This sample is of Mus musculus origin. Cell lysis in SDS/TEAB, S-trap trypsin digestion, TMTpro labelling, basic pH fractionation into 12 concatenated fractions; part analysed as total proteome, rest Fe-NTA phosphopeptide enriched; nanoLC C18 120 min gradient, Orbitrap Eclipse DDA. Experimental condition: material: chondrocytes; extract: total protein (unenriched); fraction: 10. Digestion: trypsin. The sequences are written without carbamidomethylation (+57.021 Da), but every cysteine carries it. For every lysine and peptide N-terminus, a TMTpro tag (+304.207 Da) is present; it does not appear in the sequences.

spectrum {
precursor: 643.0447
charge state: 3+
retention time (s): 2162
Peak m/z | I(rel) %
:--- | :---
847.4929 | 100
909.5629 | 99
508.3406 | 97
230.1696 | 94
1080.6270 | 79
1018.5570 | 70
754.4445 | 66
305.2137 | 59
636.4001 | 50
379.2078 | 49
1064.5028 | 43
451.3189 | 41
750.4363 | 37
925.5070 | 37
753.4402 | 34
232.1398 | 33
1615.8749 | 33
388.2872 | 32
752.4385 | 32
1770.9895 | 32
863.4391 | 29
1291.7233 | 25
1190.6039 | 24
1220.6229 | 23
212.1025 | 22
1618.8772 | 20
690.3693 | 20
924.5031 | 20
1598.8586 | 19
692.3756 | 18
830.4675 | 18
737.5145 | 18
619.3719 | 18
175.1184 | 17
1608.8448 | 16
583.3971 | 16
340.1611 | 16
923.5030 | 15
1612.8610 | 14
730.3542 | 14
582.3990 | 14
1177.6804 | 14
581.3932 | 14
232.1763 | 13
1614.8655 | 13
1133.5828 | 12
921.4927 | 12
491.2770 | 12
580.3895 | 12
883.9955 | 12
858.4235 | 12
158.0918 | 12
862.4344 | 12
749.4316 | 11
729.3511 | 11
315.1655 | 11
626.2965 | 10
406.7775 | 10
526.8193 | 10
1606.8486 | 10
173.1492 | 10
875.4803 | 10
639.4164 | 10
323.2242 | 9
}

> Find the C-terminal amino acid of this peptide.
It is lysine (K).

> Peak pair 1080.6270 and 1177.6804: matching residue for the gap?
Observed 97.0534, residue mass 97.0528, matched to proline (P).

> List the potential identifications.
KGDGNPNQGK 99%

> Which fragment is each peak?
{"cleaved tag": 305.2137, "int PNQ": 340.1611, "y1": 451.3189, "y2": 508.3406, "y3-NH3": 619.3719, "y3": 636.4001, "b1": 737.5145, "y4": 750.4363, "y5-NH3": 830.4675, "y5": 847.4929, "b3": 909.5629, "y7": 1018.5570, "b5": 1080.6270, "y8": 1133.5828, "b6": 1177.6804, "y9": 1190.6039, "b7": 1291.7233}

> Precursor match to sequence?
theoretical_mz=643.0441; error=+0.9 ppm.

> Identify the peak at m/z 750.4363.
m/z 750.4363 represents y4, namely the last 4 residues (NQGK), charge 1+.